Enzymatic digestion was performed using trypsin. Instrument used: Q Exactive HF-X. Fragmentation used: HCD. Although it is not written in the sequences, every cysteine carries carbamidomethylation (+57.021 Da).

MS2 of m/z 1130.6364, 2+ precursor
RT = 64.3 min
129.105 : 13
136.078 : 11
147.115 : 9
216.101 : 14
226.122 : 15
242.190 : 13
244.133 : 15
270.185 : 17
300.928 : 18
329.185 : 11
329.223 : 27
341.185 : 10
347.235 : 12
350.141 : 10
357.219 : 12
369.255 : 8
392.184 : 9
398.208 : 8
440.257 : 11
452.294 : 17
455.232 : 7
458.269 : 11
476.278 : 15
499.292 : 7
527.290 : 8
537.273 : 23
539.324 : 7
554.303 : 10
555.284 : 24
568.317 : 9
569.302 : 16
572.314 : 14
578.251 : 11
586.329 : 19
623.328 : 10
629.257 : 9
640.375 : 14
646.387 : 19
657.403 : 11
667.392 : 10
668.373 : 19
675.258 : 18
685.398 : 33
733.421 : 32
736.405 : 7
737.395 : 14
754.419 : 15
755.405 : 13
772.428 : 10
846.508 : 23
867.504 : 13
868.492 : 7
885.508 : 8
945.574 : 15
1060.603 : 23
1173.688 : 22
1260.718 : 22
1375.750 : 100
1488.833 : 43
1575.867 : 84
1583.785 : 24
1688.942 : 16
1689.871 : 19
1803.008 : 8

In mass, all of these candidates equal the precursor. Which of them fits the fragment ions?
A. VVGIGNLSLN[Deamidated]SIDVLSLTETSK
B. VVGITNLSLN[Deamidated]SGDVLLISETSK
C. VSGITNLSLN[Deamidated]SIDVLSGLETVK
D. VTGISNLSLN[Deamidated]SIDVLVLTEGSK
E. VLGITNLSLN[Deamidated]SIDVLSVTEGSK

C

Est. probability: 99%
Assigned peaks: [(147.115, "y1"), (347.235, "y3"), (476.278, "y4"), (646.387, "y6"), (733.421, "y7"), (846.508, "y8"), (945.574, "y9"), (1060.603, "y10"), (1173.688, "y11"), (1260.718, "y12"), (1375.750, "y13"), (1488.833, "y14"), (1575.867, "y15"), (1688.942, "y16"), (1803.008, "y17"), (244.133, "b3"), (357.219, "b4"), (458.269, "b5"), (572.314, "b6"), (685.398, "b7"), (772.428, "b8"), (885.508, "b9"), (129.105, "y1-H2O"), (329.223, "y3-H2O"), (736.405, "y14-NH3²⁺"), (226.122, "b3-H2O"), (440.257, "b5-H2O"), (554.303, "b6-H2O"), (555.284, "b6-NH3"), (667.392, "b7-H2O"), (668.373, "b7-NH3"), (754.419, "b8-H2O"), (755.405, "b8-NH3"), (867.504, "b9-H2O"), (868.492, "b9-NH3"), (657.403, "a7"), (216.101, "int. TN"), (329.185, "int. ITN")]